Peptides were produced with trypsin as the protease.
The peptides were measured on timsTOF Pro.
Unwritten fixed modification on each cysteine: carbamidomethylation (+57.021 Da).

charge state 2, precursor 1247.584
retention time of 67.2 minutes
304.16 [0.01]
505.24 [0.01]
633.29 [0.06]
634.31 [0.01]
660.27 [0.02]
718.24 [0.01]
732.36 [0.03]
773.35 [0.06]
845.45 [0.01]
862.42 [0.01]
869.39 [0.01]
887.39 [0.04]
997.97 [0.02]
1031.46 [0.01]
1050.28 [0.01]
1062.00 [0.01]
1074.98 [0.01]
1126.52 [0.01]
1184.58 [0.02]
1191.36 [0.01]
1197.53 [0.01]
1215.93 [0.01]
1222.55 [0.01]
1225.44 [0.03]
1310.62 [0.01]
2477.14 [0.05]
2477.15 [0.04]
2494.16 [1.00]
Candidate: EIEGACINPTVM(ox)NGFIVQSNER
Confidence in the match: tentative
Could also be: EIEGACINPTVM(ox)NGFLVQSNER (tentative)
The I/L forms fit the peaks equally well.
Observed mass: 2493.153 Da
Peak annotations under the best match: y2+ = 304.16, y4+ = 505.24, y5+ = 633.29, b6+ = 660.27, y6+ = 732.36, b7+ = 773.35, y7+ = 845.45, b8-H2O+ = 869.39, b8+ = 887.39, y17++ = 997.97, y19++ = 1062.00, y20++ = 1126.52, b11+ = 1184.58, y11+ = 1310.62, precursor+ = 2494.16